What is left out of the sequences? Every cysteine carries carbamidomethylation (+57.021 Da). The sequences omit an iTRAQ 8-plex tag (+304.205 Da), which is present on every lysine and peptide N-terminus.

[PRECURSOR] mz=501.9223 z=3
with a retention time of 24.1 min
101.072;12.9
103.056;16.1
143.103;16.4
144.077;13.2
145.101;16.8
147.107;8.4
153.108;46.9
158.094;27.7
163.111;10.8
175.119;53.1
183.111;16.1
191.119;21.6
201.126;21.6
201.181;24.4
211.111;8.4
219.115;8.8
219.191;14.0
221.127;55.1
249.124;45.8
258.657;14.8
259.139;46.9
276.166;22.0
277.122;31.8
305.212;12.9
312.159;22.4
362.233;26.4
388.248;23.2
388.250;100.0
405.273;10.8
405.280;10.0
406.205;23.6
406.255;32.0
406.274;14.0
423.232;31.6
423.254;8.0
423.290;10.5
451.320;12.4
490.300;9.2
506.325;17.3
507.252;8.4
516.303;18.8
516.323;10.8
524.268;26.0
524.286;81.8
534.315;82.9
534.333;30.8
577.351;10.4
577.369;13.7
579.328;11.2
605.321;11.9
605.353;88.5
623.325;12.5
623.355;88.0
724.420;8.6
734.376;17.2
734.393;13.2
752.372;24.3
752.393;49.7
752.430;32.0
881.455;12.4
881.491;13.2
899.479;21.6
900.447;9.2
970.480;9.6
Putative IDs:
1. TGCGIACGFTR (prob. 0.90)
PTMs: only the fixed ones; Monoisotopic mass: 1502.7277 Da; Matched intensity: 17%; Backbone bonds with an ion: 4 of 10; Protein's organism: Arachis hypogaea; Observed mass: 1502.745 Da; Stretches of unproven order: G2-G8
Annotated peaks:
175.119  y1
276.166  y2
423.232  y3
406.255  b1
158.094  y1-NH3
259.139  y2-NH3
406.205  y3-NH3
752.372  precursor++
305.212  intact tag

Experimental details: The analysed material came from Arachis hypogaea. Proteomic identification and quantitation of peanut shells under different treatment conditions. Samples were iTRAQ-labelled, pooled into two multiplexed sets, and each set was separated into high-pH reversed-phase fractions analysed by LC-MS/MS. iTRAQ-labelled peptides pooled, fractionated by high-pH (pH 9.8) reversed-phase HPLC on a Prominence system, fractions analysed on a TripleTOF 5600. Sample details: run type: fraction series; material: shell; extract: high-pH reversed-phase peptide fraction; itraq channels: mixed treatment conditions. Digestion was done with trypsin. The mass spectrometer used for acquisition was TripleTOF 5600.